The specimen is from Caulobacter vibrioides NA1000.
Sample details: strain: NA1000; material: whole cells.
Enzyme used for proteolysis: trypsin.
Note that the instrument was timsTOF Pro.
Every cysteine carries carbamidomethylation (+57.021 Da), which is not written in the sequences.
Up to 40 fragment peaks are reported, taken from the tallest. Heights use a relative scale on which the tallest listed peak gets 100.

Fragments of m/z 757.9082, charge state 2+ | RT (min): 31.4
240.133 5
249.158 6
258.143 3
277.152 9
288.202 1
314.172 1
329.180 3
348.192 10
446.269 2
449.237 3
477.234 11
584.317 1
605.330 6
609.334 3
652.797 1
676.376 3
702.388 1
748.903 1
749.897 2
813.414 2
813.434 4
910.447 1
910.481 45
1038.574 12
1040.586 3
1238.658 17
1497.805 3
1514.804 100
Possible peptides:
- YLAEKPGFYSAIR	99%
Molecular formula: C72H107N17O19
Monoisotopic mass: 1513.7929 Da
Error: +5.9 ppm
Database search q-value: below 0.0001
Source protein: Adenosylhomocysteinase (ahcY, Q9ABH0)
Position in protein: 168-180
Order not fixed by the main ion series: G7-F8, S10-A11, I12-R13
Peaks accounted for: 1514.804 = prec; 910.481 = y(8); 1238.658 = y(11); 1038.574 = y(9); 477.234 = b(4); 348.192 = b(3); 277.152 = b(2); 605.330 = b(5); 249.158 = a(2); 240.133 = int. EK-H2O; 813.434 = y(7); 258.143 = int. EK; 449.237 = a(4); 676.376 = y(12)^2; 329.180 = int. AEK; 609.334 = y(5); 446.269 = y(4); 314.172 = int. LAE; 748.903 = prec-H2O^2; 288.202 = y(2); 584.317 = y(10)^2; 702.388 = b(6)